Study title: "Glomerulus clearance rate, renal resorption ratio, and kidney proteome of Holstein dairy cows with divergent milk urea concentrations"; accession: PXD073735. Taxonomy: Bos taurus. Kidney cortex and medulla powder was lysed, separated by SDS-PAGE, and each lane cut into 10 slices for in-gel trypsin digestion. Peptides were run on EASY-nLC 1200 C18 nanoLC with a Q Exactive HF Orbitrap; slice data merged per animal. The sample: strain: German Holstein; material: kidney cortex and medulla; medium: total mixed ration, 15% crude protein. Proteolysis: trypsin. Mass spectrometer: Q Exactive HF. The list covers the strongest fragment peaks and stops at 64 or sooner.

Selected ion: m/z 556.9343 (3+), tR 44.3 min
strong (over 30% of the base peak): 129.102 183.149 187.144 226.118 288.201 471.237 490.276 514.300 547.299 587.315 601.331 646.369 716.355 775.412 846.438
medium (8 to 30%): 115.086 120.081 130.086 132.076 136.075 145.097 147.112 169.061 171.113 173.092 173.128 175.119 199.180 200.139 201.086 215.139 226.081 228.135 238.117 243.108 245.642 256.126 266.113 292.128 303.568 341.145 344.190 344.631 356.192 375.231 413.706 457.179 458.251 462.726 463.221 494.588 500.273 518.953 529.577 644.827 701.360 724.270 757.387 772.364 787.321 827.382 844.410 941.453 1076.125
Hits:
1. ATTTSDM[Oxidation]VAEVGPAFR	almost certain, 99%
Molecular formula: C70H113N19O26S; Bonds covered: 8 of 15; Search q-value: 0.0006; Organism: Bos taurus; Precursor neutral mass: 1667.781 Da; Order not shown by the fragments: A1-T2, T3-M7, P13-F15
Peak identities: 120.081 is immonium F | 145.097 is a2 | 173.092 is b2 | 175.119 is y1 | 226.118 is int GPA | 245.642 is y4++ | 256.126 is b3-H2O | 490.276 is y4 | 547.299 is y5 | 646.369 is y6 | 724.270 is b7 | 757.387 is y7-H2O | 775.412 is y7 | 846.438 is y8
Likely interfering peptide: TLNQLGTPQDSPELR (3+, m/z 556.96): 215.139 is b2 | 288.201 is y2 | 514.300 is y4 | 601.331 is y5 | 716.355 is y6 | 844.410 is y7